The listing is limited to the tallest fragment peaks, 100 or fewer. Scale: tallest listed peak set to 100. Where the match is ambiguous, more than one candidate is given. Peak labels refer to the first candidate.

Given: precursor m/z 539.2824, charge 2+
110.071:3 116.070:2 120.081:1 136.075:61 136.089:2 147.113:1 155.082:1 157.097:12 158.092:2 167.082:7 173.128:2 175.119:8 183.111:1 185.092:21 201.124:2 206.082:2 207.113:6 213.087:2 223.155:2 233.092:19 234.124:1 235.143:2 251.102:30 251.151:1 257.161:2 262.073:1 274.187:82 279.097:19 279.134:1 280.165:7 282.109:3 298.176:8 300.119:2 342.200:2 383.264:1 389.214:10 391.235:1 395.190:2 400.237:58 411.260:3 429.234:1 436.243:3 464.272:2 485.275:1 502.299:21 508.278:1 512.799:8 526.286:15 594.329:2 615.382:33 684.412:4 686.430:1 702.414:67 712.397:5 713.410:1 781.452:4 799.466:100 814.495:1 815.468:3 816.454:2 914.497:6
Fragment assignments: [(175.119, "y1 +R"), (274.187, "y2 +V"), (389.214, "y3 +D"), (502.299, "y4 +L"), (615.382, "y5 +L"), (702.414, "y6 +S"), (799.466, "y7 +P"), (400.237, "y7²⁺"), (914.497, "y8 +D"), (279.097, "b2 +YD"), (158.092, "y1-NH3"), (257.161, "y2-NH3"), (485.275, "y4-NH3"), (781.452, "y7-H2O"), (391.235, "y7-H2O²⁺"), (251.102, "a2"), (157.097, "internal PS-CO"), (167.082, "internal PS-H2O"), (173.128, "internal SL-CO"), (183.111, "internal SL-H2O"), (185.092, "internal PS"), (201.124, "internal SL"), (213.087, "internal DP"), (280.165, "internal PSL-H2O"), (282.109, "internal DPS-H2O"), (298.176, "internal PSL"), (300.119, "internal DPS"), (342.200, "internal LLD"), (411.260, "internal PSLL"), (429.234, "internal SLLD"), (526.286, "internal PSLLD"), (136.075, "imm(Y)")]
Shortlist:
- YDPSLLDVR [0.99]
Molecular formula: C48H76N12O16; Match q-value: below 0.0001; Precursor neutral mass: 1076.550 Da; Residues whose order the peaks leave open: none

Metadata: The study covers Homo sapiens and Mus musculus. Conditions of this sample: strain: C57BL/6; material: cerebellum; genotype: wild type; extract: whole tissue lysate (8 M urea); method: Orbitrap Exploris 480. The proteins underwent trypsin digestion. Which fragmentation method? HCD.